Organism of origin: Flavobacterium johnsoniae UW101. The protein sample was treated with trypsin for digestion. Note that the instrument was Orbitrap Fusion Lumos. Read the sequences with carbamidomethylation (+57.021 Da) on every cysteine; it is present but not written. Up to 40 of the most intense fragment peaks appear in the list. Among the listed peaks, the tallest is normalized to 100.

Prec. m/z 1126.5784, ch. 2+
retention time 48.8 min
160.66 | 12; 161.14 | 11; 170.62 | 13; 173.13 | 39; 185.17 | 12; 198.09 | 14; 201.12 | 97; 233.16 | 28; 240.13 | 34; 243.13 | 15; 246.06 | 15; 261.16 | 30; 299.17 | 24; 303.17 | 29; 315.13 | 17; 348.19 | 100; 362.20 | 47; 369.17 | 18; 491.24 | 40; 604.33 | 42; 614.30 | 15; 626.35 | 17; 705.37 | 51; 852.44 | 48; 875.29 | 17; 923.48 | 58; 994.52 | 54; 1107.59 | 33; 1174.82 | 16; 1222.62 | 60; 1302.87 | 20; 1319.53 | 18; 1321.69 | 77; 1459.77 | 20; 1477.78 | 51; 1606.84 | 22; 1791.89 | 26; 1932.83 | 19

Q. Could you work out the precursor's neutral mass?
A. (m/z − 1.00728) × 2 = 2251.142 Da.

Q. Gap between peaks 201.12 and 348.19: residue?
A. With a residue mass of 147.07, phenylalanine (F) matches the gap of 147.07.

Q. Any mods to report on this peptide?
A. No.

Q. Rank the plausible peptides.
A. SLFIGQEGVVDLAAFTLEGSAK, probability 90%

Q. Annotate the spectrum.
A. 348.19 (b3) | 201.12 (b2) | 1321.69 (y13) | 1222.62 (y12) | 923.48 (y9) | 994.52 (y10) | 1477.78 (y15) | 705.37 (y7) | 852.44 (y8) | 362.20 (y4) | 604.33 (y6) | 491.24 (y5) | 173.13 (a2) | 1107.59 (y11) | 261.16 (internal-LF) | 233.16 (internal-LF-CO) | 1791.89 (y18) | 299.17 (internal-IGQ) | 1606.84 (y16) | 1459.77 (y15-H2O) | 315.13 (internal-GQE) | 243.13 (internal-LE)

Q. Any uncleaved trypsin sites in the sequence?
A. Missed cleavages: none.

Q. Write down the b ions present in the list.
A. b2 and b3.

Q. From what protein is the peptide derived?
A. Phosphatidylglycerol lysyltransferase (Fjoh_3190, A5FF17), residues 655 to 676.

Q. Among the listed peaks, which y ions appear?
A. y4, y5, y6, y7, y8, y9, y10, y11, y12, y13, y15, y16 and y18.